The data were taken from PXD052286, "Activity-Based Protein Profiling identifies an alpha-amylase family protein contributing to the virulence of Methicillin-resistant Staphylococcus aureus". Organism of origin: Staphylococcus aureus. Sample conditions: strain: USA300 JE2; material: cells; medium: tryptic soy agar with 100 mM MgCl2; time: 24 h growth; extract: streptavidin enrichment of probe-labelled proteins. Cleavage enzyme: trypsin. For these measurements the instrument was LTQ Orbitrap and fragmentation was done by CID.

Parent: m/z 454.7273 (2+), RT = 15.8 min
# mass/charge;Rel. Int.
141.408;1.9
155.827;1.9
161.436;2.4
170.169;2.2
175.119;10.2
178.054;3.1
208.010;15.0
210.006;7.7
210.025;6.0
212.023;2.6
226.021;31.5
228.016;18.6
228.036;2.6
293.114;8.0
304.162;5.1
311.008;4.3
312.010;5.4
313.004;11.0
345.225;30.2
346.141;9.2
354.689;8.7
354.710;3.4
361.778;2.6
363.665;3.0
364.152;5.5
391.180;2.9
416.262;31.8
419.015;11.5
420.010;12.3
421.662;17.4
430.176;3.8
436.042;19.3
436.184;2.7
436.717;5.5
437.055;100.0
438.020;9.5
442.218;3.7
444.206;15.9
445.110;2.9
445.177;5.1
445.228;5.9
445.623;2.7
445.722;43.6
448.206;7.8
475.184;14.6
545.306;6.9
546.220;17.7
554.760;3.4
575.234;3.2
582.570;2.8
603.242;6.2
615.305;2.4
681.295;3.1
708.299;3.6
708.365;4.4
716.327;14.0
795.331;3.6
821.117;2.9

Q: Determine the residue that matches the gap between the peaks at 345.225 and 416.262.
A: The observed gap, 71.037, agrees with the residue mass of alanine (A), 71.037.

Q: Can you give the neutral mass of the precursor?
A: Take the m/z, subtract 1.00728, multiply what remains by 2, and you get 907.440 Da.

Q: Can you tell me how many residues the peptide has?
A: The peptide is 8 residues long.

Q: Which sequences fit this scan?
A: EAYEAGIR, 99%

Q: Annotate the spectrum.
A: 175.119 = y1+, 345.225 = y3+, 346.141 = b3-H2O+, 354.689 = y6++, 364.152 = b3+, 416.262 = y4+, 445.722 = precursor-H2O++, 475.184 = b4-H2O+, 545.306 = y5+, 546.220 = b5-H2O+, 603.242 = b6-H2O+, 708.365 = y6+, 716.327 = b7-H2O+